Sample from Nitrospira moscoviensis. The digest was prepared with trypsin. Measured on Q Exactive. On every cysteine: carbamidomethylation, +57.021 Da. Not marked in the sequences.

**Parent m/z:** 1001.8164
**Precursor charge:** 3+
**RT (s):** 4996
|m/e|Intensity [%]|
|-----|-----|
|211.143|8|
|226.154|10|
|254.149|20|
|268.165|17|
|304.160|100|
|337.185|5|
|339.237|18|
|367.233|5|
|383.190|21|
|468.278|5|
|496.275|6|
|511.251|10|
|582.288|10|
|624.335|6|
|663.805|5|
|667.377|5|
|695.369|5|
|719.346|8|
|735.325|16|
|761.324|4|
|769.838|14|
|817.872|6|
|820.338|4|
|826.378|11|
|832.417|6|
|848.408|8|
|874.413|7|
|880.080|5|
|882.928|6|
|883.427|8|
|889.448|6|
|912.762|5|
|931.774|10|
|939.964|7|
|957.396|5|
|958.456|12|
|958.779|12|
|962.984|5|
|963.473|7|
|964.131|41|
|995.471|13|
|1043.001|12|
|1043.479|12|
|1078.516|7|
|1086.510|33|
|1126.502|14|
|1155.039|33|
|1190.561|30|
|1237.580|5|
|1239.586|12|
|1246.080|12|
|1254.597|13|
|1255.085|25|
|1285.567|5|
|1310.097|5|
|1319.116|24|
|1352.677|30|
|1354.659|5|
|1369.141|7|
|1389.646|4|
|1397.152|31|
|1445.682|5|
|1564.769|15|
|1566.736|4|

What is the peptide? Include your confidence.
LPGVEQAHSCFGRPDIIMFISTQDER
Posterior probability: 99%

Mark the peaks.
b2 211.143
PGV internal 254.149
b3 268.165
y2 304.160
a4 339.237
b4 367.233
PGVE internal 383.190
a5 468.278
b5 496.275
PGVEQ internal 511.251
PGVEQA internal 582.288
b6 624.335
a7 667.377
b7 695.369
y6 735.325
b15-NH3(2+) 817.872
b15(2+) 826.378
b8 832.417
y7 848.408
b16-NH3(2+) 874.413
b16(2+) 882.928
b16(2+) 13C 883.427
y15(2+) 889.448
y23(3+) 912.762
y24(3+) 931.774
y16(2+) 962.984
y8 995.471
y17(2+) 1043.001
b19(2+) 1078.516
y18(2+) 1086.510
y9 1126.502
y19(2+) 1155.039
y20(2+) 1190.561
y10 1239.586
y21-NH3(2+) 1246.080
y21(2+) 1254.597
y22-H2O(2+) 1310.097
y22(2+) 1319.116
y11 1352.677
y24(2+) 1397.152
y25(2+) 1445.682
y13 1564.769